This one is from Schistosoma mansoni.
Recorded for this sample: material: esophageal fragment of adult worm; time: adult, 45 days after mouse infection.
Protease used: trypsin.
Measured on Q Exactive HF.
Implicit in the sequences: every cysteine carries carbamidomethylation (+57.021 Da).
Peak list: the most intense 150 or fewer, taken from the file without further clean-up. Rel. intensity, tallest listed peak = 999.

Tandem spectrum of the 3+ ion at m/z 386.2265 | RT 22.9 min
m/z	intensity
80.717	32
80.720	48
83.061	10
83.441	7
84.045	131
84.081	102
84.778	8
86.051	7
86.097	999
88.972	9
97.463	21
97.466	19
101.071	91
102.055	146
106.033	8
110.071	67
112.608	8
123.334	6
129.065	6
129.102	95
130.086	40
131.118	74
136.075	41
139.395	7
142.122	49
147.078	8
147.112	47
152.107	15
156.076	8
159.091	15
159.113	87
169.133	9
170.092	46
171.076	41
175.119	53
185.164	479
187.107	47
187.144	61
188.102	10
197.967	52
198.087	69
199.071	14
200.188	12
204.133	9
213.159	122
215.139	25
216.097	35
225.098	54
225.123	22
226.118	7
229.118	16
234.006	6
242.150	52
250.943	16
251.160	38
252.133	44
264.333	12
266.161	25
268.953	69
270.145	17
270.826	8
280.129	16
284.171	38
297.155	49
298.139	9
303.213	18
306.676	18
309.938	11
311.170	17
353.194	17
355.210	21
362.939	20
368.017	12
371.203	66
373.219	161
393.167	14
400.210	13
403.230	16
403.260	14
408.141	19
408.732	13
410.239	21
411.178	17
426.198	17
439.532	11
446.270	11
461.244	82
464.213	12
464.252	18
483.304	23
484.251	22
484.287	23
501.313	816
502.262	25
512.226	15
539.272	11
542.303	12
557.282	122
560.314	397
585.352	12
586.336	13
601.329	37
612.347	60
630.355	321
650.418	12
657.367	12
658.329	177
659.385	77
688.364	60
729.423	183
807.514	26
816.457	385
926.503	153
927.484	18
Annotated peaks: 147.112: y1; 303.213: y2; 501.313: y4; 251.160: y4(2+); 630.355: y5; 729.423: y6; 816.457: y7; 408.732: y7(2+); 213.159: b2; 129.102: y1-18; 130.086: y1-17; 483.304: y4-18; 484.287: y4-17; 612.347: y5-18; 306.676: y5-18(2+); 926.503: y8-18; 927.484: y8-17; 464.252: y8-17(2+); 410.239: b4-18; 185.164: a2; 159.113: internal SV-28; 187.107: internal SV; 188.102: internal QS-28; 198.087: internal QS-18; 216.097: internal QS; 229.118: internal VE; 242.150: internal LQ; 355.210: internal PTR; 484.251: internal EPTR; 84.045: immonium E-18; 84.081: immonium K-17; 86.097: immonium L/I; 101.071: immonium Q; 102.055: immonium E
Proposed peptide: VLQSVEPTRK
Confidence: near certain, 99%
PTMs: none
Chemical formula: C50H89N15O16
Calculated monoisotopic mass: 1155.6612 Da
Intensity explained: 63%
Backbone bonds with an ion: 7 of 9
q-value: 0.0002
Precursor neutral mass: 1155.658 Da
Residues whose order the peaks leave open: V1-L2, P7-T8